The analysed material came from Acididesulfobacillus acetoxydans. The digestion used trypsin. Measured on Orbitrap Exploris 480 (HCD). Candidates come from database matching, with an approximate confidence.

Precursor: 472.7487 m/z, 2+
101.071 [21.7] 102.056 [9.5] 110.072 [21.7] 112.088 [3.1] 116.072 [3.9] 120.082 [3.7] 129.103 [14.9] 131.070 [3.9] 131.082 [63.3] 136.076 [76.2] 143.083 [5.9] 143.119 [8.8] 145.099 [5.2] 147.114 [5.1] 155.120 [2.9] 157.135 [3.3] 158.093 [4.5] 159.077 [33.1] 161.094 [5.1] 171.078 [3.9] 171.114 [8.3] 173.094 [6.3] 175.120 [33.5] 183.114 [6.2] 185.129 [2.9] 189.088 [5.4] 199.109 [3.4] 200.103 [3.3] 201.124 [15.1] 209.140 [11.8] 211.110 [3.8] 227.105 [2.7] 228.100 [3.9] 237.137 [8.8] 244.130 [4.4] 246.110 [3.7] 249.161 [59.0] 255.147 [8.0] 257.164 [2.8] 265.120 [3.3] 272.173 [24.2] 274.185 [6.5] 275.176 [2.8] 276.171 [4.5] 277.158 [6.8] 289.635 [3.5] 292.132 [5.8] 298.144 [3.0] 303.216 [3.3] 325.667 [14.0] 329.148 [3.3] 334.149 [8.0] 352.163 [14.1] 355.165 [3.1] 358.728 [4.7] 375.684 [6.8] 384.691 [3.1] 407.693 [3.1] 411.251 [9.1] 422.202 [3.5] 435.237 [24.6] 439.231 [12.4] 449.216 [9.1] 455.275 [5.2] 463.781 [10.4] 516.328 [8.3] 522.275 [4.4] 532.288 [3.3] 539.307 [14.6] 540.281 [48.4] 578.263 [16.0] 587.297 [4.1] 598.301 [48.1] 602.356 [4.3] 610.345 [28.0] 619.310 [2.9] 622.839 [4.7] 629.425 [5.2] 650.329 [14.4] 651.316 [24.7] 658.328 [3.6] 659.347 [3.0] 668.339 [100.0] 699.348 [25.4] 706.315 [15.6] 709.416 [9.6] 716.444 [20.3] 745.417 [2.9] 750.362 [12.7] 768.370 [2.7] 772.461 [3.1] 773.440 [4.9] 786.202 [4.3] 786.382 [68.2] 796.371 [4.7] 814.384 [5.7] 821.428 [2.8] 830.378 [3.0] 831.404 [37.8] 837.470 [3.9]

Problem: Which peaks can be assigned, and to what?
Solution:
mz,ion
175.120,y_1 +R
276.171,y_2 +T
439.231,y_3 +Y
540.281,y_4 +T
668.339,y_5 +Q
831.404,y_6 +Y
277.158,b_2 +LY
158.093,y_1-NH3
422.202,y_3-NH3
522.275,y_4-H2O
650.329,y_5-H2O
325.667,y_5-H2O 2+
814.384,y_6-NH3
407.693,y_6-NH3 2+
651.316,b_5-H2O
249.161,a_2
101.071,imm. Q
112.088,imm. R-NH3
136.076,imm. Y

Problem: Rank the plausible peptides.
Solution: LYQTYTR (secure, 99%)
Probable second peptide in the scan: HVDPEQVAQHVR, 3+, precursor 472.25. Ions: b_2 237.137, b_3 352.163, y_3 411.251, b_4 449.216, y_4 539.307, b_5 578.263, y_5 610.345, b_6 706.315, y_6 709.416, y_7 837.470